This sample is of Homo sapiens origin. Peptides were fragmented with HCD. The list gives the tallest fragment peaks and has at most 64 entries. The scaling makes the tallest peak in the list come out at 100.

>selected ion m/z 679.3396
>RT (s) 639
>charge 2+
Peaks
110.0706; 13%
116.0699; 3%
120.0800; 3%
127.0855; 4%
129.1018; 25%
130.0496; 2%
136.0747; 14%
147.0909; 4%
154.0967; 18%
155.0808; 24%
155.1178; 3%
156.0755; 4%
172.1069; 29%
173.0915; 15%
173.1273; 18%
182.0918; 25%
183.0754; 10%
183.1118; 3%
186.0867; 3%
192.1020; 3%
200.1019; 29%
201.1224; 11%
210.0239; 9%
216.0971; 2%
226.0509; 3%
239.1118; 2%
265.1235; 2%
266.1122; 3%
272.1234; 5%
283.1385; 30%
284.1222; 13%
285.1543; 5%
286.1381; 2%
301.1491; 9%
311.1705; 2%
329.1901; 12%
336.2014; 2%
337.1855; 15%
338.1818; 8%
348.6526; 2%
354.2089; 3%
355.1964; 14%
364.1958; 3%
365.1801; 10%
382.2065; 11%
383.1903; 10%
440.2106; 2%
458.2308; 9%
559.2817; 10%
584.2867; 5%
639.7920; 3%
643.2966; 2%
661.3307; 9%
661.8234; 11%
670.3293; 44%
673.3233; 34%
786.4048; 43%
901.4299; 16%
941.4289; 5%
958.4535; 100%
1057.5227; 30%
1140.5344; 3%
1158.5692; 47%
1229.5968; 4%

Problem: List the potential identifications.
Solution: QATVGDINTERPG, probability 99%

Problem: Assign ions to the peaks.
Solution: 958.4535 = y9; 1158.5692 = y11; 670.3293 = p-H2O++; 786.4048 = y7; 673.3233 = y6; 1057.5227 = y10; 283.1385 = b3-H2O; 172.1069 = a2; 200.1019 = b2; 182.0918 = b2-H2O; 155.0808 = y2-H2O; 173.1273 = internal-TV-CO; 901.4299 = y8; 173.0915 = y2; 284.1222 = b3-NH3; 329.1901 = y3; 201.1224 = internal-TV; 382.2065 = b4-H2O; 383.1903 = b4-NH3; 559.2817 = y5; 183.0754 = b2-NH3; 301.1491 = b3; 458.2308 = y4; 941.4289 = y9-NH3; 584.2867 = b11-H2O++; 272.1234 = internal-VGD; 1229.5968 = y12; 183.1118 = internal-TV-H2O; 440.2106 = b5-NH3; 286.1381 = internal-GDI; 216.0971 = internal-NT

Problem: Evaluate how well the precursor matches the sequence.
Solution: The deviation from the calculated m/z of 679.3390 is +0.9 ppm.

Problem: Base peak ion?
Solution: The ion at m/z 958.4535 is y9, corresponding to the last 9 residues (GDINTERPG), charge 1+.